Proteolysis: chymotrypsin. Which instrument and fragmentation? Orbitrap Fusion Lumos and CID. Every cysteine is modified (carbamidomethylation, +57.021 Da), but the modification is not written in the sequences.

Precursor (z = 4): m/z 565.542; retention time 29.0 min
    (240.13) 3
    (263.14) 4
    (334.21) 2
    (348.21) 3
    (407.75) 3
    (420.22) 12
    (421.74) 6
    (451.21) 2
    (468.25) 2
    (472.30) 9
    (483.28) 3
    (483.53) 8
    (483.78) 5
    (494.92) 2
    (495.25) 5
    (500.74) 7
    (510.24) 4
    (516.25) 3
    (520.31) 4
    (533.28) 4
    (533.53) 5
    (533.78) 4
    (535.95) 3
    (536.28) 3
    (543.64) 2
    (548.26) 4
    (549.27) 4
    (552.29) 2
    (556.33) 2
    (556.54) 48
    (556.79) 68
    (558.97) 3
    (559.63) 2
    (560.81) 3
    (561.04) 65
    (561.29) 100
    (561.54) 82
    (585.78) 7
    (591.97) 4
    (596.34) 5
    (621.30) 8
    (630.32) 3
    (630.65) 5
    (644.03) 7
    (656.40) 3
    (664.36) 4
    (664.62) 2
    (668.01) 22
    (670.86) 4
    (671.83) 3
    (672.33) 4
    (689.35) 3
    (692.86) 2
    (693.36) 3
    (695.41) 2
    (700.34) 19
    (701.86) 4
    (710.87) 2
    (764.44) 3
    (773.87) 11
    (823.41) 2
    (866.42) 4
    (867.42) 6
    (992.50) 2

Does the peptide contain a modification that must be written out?
None to report.

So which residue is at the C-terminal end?
Tyrosine, written Y.

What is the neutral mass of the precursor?
That works out to 2258.139 Da: (m/z − 1.00728) × 4.

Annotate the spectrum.
420.22 (y7++); 585.78 (y10++ +TTE); 621.30 (y11++ +A); 671.83 (y12++ +T); 700.34 (y13++ +G); 773.87 (y14++ +F); 516.25 (y14+++); 823.41 (y15++ +V); 549.27 (y15+++); 591.97 (y16+++ +K); 630.32 (y17+++ +D); 668.01 (y18+++ +L); 533.28 (y19++++ +K); 710.87 (b13++); 693.36 (b19+++); 992.50 (y18-H2O++); 240.13 (b2-H2O); 468.25 (b4-H2O); 596.34 (b5-H2O); 695.41 (b6-H2O); 348.21 (b6-H2O++); 421.74 (b7-H2O++); 701.86 (b13-H2O++); 561.04 (precursor-H2O++++); 561.29 (precursor-NH3++++); 533.53 (y19++++ iso1); 533.78 (y19++++ iso2); 561.54 (precursor-NH3++++ iso1); 630.65 (y17+++ iso1); 672.33 (y12++ iso1)

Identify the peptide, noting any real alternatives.
EKLDKVFGTATTESEQKKGY (firm, 99%)